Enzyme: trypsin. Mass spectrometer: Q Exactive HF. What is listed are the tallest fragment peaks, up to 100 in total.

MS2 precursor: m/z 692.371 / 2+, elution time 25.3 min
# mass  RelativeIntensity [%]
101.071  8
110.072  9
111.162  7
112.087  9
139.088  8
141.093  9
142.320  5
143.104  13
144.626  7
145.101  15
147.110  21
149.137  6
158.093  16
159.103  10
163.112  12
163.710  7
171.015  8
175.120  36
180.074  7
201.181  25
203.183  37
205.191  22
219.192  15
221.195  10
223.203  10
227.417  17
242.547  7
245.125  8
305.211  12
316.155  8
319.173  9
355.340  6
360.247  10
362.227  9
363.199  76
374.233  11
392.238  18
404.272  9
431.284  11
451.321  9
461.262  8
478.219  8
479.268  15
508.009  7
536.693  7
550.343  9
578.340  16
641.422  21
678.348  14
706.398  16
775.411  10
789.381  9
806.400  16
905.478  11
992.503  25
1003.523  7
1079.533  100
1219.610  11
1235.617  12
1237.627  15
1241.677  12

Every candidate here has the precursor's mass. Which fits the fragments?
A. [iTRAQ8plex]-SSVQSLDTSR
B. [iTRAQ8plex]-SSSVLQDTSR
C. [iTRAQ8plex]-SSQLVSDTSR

A ([iTRAQ8plex]-SSVQSLDTSR).

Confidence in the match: 0.99
Ion assignments:
101.071 imm Q
112.087 imm R-NH3
158.093 y1-NH3
175.120 y1
245.125 y2-NH3
305.211 whole tag
363.199 y3
392.238 b1
461.262 b2-H2O
478.219 y4
479.268 b2
550.343 a3
578.340 b3
678.348 y6
706.398 b4
775.411 b5-H2O
789.381 y7-NH3
806.400 y7
905.478 y8
992.503 y9
1003.523 b7-H2O